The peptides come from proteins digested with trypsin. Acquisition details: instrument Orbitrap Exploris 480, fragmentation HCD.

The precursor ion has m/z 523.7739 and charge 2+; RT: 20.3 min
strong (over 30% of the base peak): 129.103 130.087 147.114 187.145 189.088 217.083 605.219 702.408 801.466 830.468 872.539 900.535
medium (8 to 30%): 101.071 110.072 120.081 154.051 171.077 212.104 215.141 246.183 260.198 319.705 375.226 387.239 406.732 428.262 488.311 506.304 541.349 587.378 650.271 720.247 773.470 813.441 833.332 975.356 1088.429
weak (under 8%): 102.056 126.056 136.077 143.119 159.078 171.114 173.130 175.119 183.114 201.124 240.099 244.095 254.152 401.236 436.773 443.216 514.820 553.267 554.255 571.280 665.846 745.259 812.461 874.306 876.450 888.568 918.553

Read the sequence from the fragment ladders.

The precursor appears at m/z 523.7739 with charge 2+; its neutral mass is 1045.533 Da.

y fragments, read from the C-terminus, starting with one water and one proton (19.018):
y1 147.114: +128.096 = K
y2 260.198: +113.084 = L/I
y3 375.226: +115.028 = D
y4 488.311: +113.085 = L/I
y5 587.378: +99.067 = V
y6 702.408: +115.030 = D
y7 830.468: +128.060 = Q
Beyond the last y ion, up to the whole peptide (MH+): 216.07 = possibly D + T, or E + S (order not shown)

Reading, N- to C-terminus: [gap 216.07]QDVLDLK (unresolved stretches are given as masses). Each L may be isoleucine.

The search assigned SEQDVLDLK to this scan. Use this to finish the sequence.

216.07: SE, 216.075 by calculation
Total: 1045.529 Da calculated, 1045.533 Da from the precursor.

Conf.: 99%
Fragment ions:
mz,ion
101.071,immonium Q
102.056,immonium E
129.103,y(1)-H2O
130.087,y(1)-NH3
147.114,y(1)
189.088,a(2)
217.083,b(2)
260.198,y(2)
375.226,y(3)
406.732,y(7)-H2O 2+
443.216,DVLD internal
488.311,y(4)
587.378,y(5)
702.408,y(6)
812.461,y(7)-H2O
813.441,y(7)-NH3
830.468,y(7)
Probably mixed in: GTLRLPYVK [z=2] - b(2) 159.078, y(2) 246.183, b(4) 428.262, y(4) 506.304, b(5) 541.349, b(7) 801.466, y(7) 888.568, b(8) 900.535